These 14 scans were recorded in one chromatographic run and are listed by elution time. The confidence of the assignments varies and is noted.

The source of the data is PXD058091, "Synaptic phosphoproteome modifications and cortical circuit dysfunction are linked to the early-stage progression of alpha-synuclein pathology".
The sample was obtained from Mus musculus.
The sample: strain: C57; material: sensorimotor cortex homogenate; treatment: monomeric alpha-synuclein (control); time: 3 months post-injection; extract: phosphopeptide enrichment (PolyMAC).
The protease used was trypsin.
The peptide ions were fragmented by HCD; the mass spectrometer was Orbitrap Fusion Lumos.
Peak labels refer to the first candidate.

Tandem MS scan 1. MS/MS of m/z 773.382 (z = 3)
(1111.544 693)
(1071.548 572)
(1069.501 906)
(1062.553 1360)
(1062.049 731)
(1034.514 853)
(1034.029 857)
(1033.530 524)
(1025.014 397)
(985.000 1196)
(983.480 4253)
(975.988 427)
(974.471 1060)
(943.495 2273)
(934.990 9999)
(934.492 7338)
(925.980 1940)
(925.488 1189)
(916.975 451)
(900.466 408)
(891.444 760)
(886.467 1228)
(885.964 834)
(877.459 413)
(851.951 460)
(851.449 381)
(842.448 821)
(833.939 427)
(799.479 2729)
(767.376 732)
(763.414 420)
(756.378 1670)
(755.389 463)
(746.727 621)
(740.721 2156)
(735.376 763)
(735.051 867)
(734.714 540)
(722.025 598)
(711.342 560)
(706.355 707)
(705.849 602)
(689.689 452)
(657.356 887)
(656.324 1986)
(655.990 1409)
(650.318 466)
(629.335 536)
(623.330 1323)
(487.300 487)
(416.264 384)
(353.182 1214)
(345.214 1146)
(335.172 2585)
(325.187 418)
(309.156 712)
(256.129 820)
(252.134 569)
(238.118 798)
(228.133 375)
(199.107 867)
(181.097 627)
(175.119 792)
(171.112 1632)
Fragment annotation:
175.119: y1
416.264: y4
487.300: y5
799.479: y8
705.849: y14++
755.389: y15++
891.444: y18++
983.480: y20++
722.025: y22+++
252.134: b3
353.182: b4
763.414: y16-H3PO4++
842.448: y18-H3PO4++
885.964: y19-H3PO4++
934.492: y20-H3PO4++
974.471: y20-H2O++
1033.530: y22-H3PO4++
1062.049: y23-H3PO4++
335.172: b4-H2O
711.342: b16-H3PO4++
325.187: a4
740.721: p-H3PO4+++
767.376: p-H2O+++
171.112: internal AV
181.097: internal PT-H2O
199.107: internal PT
238.118: internal GPT-H2O
256.129: internal GPT
706.355: y14++ isotope
886.467: y19-H3PO4++ isotope
934.990: y20-H3PO4++ isotope
1034.029: y22-H3PO4++ isotope
1062.553: y23-H3PO4++ isotope
Top hit: PGPTPSGTNVGSSGRS[Phospho]PSKAVAAR (leaning, 80%); else PGPTPSGTNVGSS[Phospho]GRSPSKAVAAR (doubtful, 10%); else PGPTPSGTNVGS[Phospho]SGRSPSKAVAAR (doubtful, 10%)
The fragments leave the site open.
From protein: Protein transport protein Sec61 subunit beta (Sec61b, Q9CQS8)

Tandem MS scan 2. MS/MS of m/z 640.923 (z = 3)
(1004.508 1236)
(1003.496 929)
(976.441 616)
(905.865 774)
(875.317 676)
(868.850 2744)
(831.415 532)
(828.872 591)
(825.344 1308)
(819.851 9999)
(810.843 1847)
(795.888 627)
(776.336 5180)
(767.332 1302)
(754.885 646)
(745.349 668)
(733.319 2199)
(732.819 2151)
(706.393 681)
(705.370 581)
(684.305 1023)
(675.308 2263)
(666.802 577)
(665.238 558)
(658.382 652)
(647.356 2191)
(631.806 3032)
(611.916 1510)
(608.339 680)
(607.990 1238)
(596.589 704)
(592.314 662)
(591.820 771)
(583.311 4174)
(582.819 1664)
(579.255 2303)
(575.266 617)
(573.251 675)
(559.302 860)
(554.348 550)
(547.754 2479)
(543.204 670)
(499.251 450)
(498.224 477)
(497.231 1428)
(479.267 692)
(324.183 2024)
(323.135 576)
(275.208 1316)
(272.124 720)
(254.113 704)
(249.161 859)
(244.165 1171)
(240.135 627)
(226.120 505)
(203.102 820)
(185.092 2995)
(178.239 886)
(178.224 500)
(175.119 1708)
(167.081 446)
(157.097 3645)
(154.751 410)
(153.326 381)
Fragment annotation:
175.119: y1
647.356: y6
324.183: y6++
497.231: y9++
547.754: y10++
611.916: y16+++
185.092: b2
272.124: b3
675.308: y12-H3PO4++
732.819: y13-H3PO4++
776.336: y14-H3PO4++
819.851: y15-H3PO4++
167.081: b2-H2O
254.113: b3-H2O
543.204: b6-H3PO4
157.097: a2
733.319: y13-H3PO4++ isotope
Top hit: SPSSDS[Phospho]WTC[Carbamidomethyl]ADASTGRR (confident, 98%)
Molecular formula: C72H114N25O33PS
From protein: ADP-ribosylation factor GTPase-activating protein 1 (Arfgap1, Q9EPJ9)

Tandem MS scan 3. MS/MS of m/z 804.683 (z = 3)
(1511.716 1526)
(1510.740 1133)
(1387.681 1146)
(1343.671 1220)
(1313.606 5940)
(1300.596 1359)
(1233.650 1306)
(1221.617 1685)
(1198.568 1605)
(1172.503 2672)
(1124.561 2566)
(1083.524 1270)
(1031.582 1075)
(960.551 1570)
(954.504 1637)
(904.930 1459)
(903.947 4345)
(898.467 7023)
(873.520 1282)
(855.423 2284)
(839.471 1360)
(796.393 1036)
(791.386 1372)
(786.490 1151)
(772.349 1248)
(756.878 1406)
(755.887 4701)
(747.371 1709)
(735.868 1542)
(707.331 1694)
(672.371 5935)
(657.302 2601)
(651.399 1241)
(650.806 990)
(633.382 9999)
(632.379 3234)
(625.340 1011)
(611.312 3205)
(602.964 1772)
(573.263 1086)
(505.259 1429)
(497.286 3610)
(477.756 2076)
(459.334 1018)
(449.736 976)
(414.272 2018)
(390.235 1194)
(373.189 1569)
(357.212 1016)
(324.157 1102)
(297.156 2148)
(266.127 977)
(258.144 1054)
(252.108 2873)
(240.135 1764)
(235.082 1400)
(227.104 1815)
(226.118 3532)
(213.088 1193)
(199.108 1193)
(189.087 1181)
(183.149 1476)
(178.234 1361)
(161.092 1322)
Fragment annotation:
672.371: y7
898.467: y9
449.736: y9++
1124.561: y11
1221.617: y12
611.312: y12++
189.087: b2
258.144: y2-NH3
1387.681: y14-H3PO4
161.092: a2
226.118: internal PAG
324.157: internal PPE
357.212: internal VEK
Top hit: TSNS[Phospho]VEKTPS[Phospho]PPEPEPAGTAQK (doubtful, 35%); else TSNS[Phospho]VEKT[Phospho]PSPPEPEPAGTAQK (doubtful, 25%); else TSNSVEKT[Phospho]PS[Phospho]PPEPEPAGTAQK (doubtful, 20%)
The fragments leave the site open.

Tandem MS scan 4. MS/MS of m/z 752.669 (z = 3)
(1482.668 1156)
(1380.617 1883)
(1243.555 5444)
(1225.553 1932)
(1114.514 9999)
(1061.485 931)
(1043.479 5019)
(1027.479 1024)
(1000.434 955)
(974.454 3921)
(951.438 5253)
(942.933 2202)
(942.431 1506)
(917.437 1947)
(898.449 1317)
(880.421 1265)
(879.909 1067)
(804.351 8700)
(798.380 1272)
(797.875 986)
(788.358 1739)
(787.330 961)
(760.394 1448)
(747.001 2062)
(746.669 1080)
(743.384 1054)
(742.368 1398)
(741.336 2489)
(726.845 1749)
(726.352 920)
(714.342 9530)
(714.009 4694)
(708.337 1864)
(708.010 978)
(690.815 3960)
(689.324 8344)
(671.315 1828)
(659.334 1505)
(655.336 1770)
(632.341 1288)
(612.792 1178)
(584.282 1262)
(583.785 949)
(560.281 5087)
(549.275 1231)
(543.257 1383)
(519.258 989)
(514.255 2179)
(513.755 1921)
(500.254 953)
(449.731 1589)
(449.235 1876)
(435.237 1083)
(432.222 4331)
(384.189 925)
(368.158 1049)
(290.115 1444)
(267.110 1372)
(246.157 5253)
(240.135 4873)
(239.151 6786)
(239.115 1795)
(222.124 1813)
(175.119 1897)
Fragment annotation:
175.119: y1
246.157: y2
432.222: y4
560.281: y5
689.324: y6
804.351: y7
917.437: y8
974.454: y9
1000.434: y18++
543.257: y5-NH3
671.315: y6-H2O
787.330: y7-NH3
1043.479: y10-H3PO4
1114.514: y11-H3PO4
1243.555: y12-H3PO4
1380.617: y13-H3PO4
690.815: y13-H3PO4++
741.336: y14-H3PO4++
797.875: y15-H3PO4++
951.438: y18-H3PO4++
239.151: b2-H2O
240.135: b2-NH3
384.189: b4-NH3
898.449: b8-NH3
449.235: b8-H2O++
449.731: b8-NH3++
513.755: b9-H2O++
549.275: b10-H2O++
746.669: p-H2O+++
747.001: p-NH3+++
239.115: internal TH
267.110: internal HE
368.158: internal THE
514.255: b9-H2O++ isotope
798.380: y15-H3PO4++ isotope
Top hit: QKGSYLTHEAS[Phospho]GLDEQGEAR (confident, 98%)
Molecular formula: C90H143N28O38P
From protein: Cell adhesion molecule 4 (Cadm4, Q8R464)

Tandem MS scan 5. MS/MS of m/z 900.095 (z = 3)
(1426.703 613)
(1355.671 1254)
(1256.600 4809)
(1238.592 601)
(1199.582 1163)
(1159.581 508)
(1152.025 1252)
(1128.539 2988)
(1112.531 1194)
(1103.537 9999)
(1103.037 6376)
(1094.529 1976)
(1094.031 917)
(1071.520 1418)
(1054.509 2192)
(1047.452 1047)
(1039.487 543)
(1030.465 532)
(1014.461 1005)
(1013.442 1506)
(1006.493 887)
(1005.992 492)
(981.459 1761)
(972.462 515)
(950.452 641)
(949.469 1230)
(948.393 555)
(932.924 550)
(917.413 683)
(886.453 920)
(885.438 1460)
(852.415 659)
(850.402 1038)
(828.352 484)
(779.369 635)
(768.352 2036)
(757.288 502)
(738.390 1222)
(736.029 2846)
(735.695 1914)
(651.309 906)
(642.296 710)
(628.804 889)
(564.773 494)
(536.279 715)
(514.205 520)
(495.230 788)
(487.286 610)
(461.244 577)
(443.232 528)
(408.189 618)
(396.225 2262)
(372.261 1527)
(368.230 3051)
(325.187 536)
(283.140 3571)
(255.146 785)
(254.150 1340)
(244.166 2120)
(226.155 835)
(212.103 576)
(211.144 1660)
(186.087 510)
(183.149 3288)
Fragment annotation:
244.166: y2
372.261: y3
487.286: y4
738.390: y7
443.232: y8++
1071.520: y10
1128.539: y11
564.773: y11++
1199.582: y12
1256.600: y13
628.804: y13++
1355.671: y14
1426.703: y15
1152.025: y23++
186.087: b3
283.140: b4
396.225: b5
226.155: y2-H2O
1238.592: y13-H2O
1005.992: y21-H3PO4++
1103.037: y23-H3PO4++
1159.581: y24-H3PO4++
255.146: a4
368.230: a5
183.149: internal PL-CO
211.144: internal PL
1006.493: y21-H3PO4++ isotope
1103.537: y23-H3PO4++ isotope
Top hit: GGAPLPPS[Phospho]GSKDQAVGAGGEFGGHDKPK (tentative, 60%); else GGAPLPPSGS[Phospho]KDQAVGAGGEFGGHDKPK (tentative, 40%)
The fragments leave the site open.
From protein: Vesicular inhibitory amino acid transporter (Slc32a1, O35633)

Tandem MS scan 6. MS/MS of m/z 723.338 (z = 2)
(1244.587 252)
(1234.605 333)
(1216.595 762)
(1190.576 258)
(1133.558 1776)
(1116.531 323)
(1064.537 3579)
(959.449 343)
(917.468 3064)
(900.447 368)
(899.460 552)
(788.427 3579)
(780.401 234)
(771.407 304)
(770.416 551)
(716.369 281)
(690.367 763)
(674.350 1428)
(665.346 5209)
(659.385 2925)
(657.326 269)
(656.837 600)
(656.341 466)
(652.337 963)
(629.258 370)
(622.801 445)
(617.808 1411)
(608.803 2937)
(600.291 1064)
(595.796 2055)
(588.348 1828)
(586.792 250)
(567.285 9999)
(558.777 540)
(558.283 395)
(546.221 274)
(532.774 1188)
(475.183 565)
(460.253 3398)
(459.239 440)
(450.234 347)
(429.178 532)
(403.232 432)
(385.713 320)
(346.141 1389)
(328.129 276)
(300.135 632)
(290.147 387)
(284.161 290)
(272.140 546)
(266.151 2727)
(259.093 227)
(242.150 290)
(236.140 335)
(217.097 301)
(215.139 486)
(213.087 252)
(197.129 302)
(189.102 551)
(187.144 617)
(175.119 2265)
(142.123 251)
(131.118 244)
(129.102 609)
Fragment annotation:
175.119: y1
290.147: y2
403.232: y3
460.253: y4
588.348: y5
659.385: y6
788.427: y7
917.468: y8
459.239: y8++
1064.537: y9
532.774: y9++
215.139: b2
770.416: y7-H2O
771.407: y7-NH3
385.713: y7-H2O++
899.460: y8-H2O
900.447: y8-NH3
450.234: y8-H2O++
1133.558: y10-H3PO4
567.285: y10-H3PO4++
1234.605: y11-H3PO4
617.808: y11-H3PO4++
197.129: b2-H2O
284.161: b3-H3PO4
187.144: a2
674.350: p-H3PO4++
259.093: internal EE
Top hit: ITS[Phospho]FEEAKGLDR (confident, 99%)
Molecular formula: C59H97N16O24P
From protein: Protein phosphatase 3 catalytic subunit alpha (Ppp3ca, P63328)

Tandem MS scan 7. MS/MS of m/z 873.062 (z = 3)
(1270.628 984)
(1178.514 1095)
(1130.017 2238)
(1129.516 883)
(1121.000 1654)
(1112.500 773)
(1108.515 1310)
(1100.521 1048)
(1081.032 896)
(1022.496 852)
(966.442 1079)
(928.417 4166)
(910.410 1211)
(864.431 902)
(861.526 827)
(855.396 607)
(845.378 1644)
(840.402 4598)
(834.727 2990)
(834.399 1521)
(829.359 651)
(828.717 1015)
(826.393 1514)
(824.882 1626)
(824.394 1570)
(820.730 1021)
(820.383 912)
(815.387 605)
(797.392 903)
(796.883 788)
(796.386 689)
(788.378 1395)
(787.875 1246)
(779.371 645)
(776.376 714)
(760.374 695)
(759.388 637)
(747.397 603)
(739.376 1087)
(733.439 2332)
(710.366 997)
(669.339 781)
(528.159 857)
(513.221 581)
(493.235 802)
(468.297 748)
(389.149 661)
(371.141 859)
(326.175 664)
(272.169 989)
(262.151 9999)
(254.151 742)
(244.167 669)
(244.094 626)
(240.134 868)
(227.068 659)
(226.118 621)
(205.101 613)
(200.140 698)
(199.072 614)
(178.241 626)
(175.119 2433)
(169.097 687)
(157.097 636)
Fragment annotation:
175.119: y1
262.151: y2
928.417: y8
389.149: b3
845.378: b14++
1121.000: b19++
1178.514: b20++
910.410: y8-H2O
513.221: y9-H2O++
371.141: b3-H2O
966.442: b9-H3PO4
796.386: b14-H3PO4++
1129.516: b20-H3PO4++
840.402: p-H3PO4+++
169.097: internal AP
796.883: b14-H3PO4++ isotope
1130.017: b20-H3PO4++ isotope
Top hit: [Acetyl]-MNTAPSRPS[Phospho]PTRRDPYSFGDSR (leaning, 65%); else [Acetyl]-MNTAPS[Phospho]RPSPTRRDPYSFGDSR (doubtful, 15%); else [Acetyl]-MNTAPSRPSPT[Phospho]RRDPYSFGDSR (doubtful, 5%)
The fragments leave the site open.
From protein: Nuclear receptor coactivator 5 (Ncoa5, Q91W39)

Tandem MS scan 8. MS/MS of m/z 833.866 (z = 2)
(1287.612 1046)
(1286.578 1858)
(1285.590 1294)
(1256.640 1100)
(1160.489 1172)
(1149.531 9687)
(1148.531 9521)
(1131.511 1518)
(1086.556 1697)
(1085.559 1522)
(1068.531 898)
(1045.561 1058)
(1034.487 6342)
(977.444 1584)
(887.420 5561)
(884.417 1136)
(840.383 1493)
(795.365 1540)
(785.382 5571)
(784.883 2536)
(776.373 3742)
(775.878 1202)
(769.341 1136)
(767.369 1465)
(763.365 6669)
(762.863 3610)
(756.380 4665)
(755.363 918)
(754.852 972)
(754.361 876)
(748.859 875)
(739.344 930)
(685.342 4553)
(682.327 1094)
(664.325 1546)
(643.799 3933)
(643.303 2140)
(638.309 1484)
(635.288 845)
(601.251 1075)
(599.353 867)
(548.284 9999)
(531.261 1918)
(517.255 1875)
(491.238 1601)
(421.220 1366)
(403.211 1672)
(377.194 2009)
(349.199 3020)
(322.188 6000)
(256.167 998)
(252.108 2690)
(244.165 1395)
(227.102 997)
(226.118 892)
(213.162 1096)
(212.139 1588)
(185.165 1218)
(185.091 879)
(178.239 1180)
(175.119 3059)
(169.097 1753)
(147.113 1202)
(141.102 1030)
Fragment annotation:
175.119: y1
322.188: y2
548.284: y4
685.342: y5
756.380: y6
887.420: y7
1034.487: y8
1148.531: y9
1285.590: y10
643.303: y10++
531.261: y4-NH3
1131.511: y9-NH3
421.220: b4-H3PO4
682.327: b6-H3PO4
884.417: b8-H3PO4
784.883: p-H3PO4++
227.102: internal PE
252.108: internal HN
1149.531: y9 isotope
Top hit: TS[Phospho]IHNFMAHPEFR (tentative, 55%); else T[Phospho]SIHNFMAHPEFR (tentative, 45%)
The fragments leave the site open.
From protein: Plasma membrane calcium-transporting ATPase 2 (Atp2b2, Q9R0K7)

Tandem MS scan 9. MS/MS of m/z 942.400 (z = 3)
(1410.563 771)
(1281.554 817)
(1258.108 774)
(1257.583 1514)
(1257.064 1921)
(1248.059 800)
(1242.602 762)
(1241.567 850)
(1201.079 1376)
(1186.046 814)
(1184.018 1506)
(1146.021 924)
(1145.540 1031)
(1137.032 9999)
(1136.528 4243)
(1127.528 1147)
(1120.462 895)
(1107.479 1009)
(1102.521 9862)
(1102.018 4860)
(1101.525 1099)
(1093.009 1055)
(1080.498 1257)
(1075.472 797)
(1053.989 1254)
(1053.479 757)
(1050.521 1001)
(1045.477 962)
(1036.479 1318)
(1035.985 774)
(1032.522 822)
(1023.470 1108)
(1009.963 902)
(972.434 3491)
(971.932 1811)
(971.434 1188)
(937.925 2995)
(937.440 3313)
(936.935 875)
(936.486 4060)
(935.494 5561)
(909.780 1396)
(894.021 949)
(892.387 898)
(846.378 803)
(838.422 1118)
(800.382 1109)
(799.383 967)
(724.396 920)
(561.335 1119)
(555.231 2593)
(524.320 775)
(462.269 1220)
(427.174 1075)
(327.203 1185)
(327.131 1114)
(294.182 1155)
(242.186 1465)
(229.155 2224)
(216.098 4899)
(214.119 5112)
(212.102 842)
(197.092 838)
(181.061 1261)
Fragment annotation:
294.182: y2
799.383: y6
1023.470: y8
1281.554: y10
216.098: b2
1075.472: y18-NH3++
1107.479: b10-H3PO4
Top hit: SQFS[Phospho]ESESRSPLEEESHSTWMFK (doubtful, 35%); else SQFSESESRS[Phospho]PLEEESHSTWMFK (doubtful, 30%); else SQFSES[Phospho]ESRSPLEEESHSTWMFK (doubtful, 10%); else SQFSESES[Phospho]RSPLEEESHSTWMFK (doubtful, 5%)
The fragments leave the site open.

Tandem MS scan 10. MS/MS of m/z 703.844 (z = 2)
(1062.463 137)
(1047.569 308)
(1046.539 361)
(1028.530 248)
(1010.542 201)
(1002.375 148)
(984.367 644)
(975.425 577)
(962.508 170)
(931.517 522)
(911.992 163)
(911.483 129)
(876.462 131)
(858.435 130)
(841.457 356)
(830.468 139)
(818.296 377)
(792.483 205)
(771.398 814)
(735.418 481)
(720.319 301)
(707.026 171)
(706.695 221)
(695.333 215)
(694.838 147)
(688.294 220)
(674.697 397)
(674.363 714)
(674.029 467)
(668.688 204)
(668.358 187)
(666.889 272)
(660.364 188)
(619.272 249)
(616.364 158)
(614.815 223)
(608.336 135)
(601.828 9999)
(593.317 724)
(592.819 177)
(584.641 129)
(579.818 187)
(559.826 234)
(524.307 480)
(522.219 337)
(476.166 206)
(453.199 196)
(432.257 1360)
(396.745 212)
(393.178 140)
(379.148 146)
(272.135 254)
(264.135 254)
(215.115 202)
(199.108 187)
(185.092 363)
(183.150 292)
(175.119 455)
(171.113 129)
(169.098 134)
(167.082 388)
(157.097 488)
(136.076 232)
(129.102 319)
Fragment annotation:
175.119: y1
432.257: y4
975.425: b9
1062.463: b10
215.115: y2-NH3
694.838: p-H2O++
695.333: p-NH3++
Top hit: TLRGPS[Phospho]EGPSLGR (doubtful, 35%); else T[Phospho]LRGPSEGPSLGR (doubtful, 15%)
The fragments leave the site open.

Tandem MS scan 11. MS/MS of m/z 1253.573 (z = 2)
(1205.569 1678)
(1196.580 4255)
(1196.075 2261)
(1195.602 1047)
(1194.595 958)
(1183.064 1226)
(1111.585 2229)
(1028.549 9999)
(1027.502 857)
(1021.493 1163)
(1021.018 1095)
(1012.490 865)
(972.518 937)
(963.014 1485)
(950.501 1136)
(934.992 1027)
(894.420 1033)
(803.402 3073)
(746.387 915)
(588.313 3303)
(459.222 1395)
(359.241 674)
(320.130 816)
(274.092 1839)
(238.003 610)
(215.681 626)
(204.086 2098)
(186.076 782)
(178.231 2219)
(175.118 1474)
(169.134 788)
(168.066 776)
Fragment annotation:
175.118: y1
588.313: y6
746.387: y8
803.402: y9
1028.549: y11
1111.585: y12-H3PO4
459.222: internal PVFD
Top hit: GMYDGPVFDLTTT[Phospho]PKGGTPAGSTR (fairly confident, 85%)
Molecular formula: C105H165N28O39PS
From protein: Dihydropyrimidinase-related protein 3 (Dpysl3, Q62188)

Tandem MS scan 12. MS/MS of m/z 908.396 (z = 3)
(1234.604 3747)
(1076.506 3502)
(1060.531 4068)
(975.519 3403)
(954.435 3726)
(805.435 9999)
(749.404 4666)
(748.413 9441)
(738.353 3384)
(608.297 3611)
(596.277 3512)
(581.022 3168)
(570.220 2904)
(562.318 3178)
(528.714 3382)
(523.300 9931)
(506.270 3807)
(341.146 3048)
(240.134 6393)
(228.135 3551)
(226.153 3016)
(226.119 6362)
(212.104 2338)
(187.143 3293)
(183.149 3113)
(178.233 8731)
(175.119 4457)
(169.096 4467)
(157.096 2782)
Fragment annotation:
175.119: y1
523.300: y5
748.413: y8
805.435: y9
975.519: y11
562.318: b5
506.270: y5-NH3
212.104: internal GPG
226.119: internal PGA
228.135: internal GLG
Top hit: STLFLSTDAGDEDGGDS[Phospho]GLGPGAPPGPR (doubtful, 35%); else STLFLS[Phospho]TDAGDEDGGDSGLGPGAPPGPR (doubtful, 10%); else S[Phospho]TLFLSTDAGDEDGGDSGLGPGAPPGPR (doubtful, 5%); else STLFLST[Phospho]DAGDEDGGDSGLGPGAPPGPR (doubtful, 5%)
The fragments leave the site open.

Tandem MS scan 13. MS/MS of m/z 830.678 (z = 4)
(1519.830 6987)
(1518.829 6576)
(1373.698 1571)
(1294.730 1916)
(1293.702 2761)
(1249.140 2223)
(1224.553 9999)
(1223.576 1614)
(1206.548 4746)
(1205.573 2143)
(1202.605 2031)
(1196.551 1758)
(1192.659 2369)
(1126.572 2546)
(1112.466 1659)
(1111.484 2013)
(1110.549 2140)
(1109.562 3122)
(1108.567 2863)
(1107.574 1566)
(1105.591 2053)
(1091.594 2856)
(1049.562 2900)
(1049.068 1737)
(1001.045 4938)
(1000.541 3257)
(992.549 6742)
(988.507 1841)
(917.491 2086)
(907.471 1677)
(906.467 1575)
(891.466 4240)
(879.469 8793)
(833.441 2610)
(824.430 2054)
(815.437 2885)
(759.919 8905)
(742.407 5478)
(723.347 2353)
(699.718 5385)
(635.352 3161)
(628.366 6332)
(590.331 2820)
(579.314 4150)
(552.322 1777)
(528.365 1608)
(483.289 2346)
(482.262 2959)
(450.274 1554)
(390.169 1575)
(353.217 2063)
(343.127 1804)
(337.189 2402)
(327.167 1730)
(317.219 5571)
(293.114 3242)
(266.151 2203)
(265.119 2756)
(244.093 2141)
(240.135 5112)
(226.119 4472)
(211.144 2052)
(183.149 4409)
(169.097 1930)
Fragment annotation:
317.219: y3
628.366: y6
742.407: y7
879.469: y8
992.549: y9
1192.659: y11
1293.702: y12
1518.829: y14
759.919: y14++
824.430: y15++
1000.541: y19++
1049.068: y20++
699.718: y20+++
1105.591: y21++
1373.698: y26++
1223.576: b12
815.437: y15-H2O++
343.127: b4-NH3
1205.573: b12-H2O
1206.548: b12-NH3
240.135: internal PAA
266.151: internal PPA
327.167: internal PQT
337.189: internal PPAA
353.217: internal PAAL
482.262: internal PAALE
483.289: internal PKGSL
579.314: internal PPAALE
1001.045: y19++ isotope
1049.562: y20++ isotope
1519.830: y14 isotope
Top hit: NSSAITS[Phospho]PKGSLPPAALEPQTTVIHNPVDGIK (tentative, 50%); else NSSAITSPKGS[Phospho]LPPAALEPQTTVIHNPVDGIK (doubtful, 10%); else NS[Phospho]SAITSPKGSLPPAALEPQTTVIHNPVDGIK (doubtful, 10%); else NSSAIT[Phospho]SPKGSLPPAALEPQTTVIHNPVDGIK (doubtful, 10%)
The fragments leave the site open.
From protein: Calcium/calmodulin-dependent protein kinase type II subunit beta (Camk2b, P28652)

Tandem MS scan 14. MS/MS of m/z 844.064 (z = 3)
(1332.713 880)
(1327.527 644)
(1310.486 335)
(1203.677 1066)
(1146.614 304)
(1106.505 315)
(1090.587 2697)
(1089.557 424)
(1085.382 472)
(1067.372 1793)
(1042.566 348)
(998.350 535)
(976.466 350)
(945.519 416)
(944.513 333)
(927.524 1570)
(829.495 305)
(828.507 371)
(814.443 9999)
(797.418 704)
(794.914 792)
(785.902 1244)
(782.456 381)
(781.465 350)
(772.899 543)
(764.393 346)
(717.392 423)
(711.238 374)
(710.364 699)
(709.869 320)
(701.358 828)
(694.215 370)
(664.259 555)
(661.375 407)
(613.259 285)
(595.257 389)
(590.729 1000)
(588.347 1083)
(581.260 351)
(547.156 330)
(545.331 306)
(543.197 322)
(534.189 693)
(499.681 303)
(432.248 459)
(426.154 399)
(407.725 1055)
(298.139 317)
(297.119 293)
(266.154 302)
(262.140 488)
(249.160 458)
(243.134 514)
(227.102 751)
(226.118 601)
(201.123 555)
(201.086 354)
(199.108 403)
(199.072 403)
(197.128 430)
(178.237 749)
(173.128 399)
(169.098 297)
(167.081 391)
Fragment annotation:
588.347: y5
717.392: y6
814.443: y7
407.725: y7++
927.524: y8
1090.587: y9
1203.677: y10
1332.713: y11
711.238: b6
998.350: b9
1085.382: b10
797.418: y7-NH3
613.259: b6-H3PO4
694.215: b6-NH3
1067.372: b10-H2O
1310.486: b12-NH3
173.128: internal SI-CO
199.108: internal PE-CO
201.086: internal AE
201.123: internal SI
227.102: internal PE
243.134: internal IE
298.139: internal PEA
Top hit: QNS[Phospho]ATESAESIEIYIPEAQTRL (tentative, 60%); else QNSAT[Phospho]ESAESIEIYIPEAQTRL (doubtful, 25%)
The fragments leave the site open.
From protein: Disks large-associated protein 1 (Dlgap1, Q9D415)